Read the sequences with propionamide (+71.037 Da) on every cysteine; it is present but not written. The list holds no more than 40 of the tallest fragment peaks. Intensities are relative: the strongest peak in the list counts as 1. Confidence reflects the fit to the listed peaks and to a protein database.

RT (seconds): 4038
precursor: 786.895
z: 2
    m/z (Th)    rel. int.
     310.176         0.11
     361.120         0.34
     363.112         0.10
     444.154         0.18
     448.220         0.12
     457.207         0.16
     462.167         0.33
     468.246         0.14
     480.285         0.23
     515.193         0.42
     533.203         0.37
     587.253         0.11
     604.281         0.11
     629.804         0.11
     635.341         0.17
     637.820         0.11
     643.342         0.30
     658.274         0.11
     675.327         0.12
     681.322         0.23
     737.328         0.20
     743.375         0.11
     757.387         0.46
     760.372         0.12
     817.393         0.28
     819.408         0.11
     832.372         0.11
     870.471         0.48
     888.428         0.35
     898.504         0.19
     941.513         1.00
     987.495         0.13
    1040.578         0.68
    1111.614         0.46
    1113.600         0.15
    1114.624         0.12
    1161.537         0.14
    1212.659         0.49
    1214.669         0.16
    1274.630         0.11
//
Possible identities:
* NDMTAVALNYGIYK: confident, 99%
Elemental formula: C70H109N17O22S; Calculated monoisotopic mass: 1571.7654 Da; Protein match: Heat shock protein 105 kDa (HSPH1, Q92598); Position in protein: 172-185; Protein's organism: Homo sapiens; Precursor neutral mass: 1571.775 Da; Termini: one end was not made by the enzyme; Order taken from the database: N1-M3, G11-I12, Y13-K14
Peak assignments: 310.176 [y(2)], 361.120 [b(3)], 444.154 [b(4)-18], 448.220 [internal-LNYG], 462.167 [b(4)], 480.285 [y(4)], 515.193 [b(5)-18], 533.203 [b(5)], 643.342 [y(5)], 757.387 [y(6)], 870.471 [y(7)], 941.513 [y(8)], 1040.578 [y(9)], 1111.614 [y(10)], 1212.659 [y(11)]

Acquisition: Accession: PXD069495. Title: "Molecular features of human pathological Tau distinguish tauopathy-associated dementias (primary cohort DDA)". Species of origin: Homo sapiens. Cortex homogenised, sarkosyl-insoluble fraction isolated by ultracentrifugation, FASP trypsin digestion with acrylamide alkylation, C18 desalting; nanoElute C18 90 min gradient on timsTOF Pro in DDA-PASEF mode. The sample: material: cerebral cortex; clinical group: Alzheimer disease; extract: sarkosyl-insoluble fraction. Proteins were proteolysed with trypsin. The mass spectrometer was timsTOF Pro.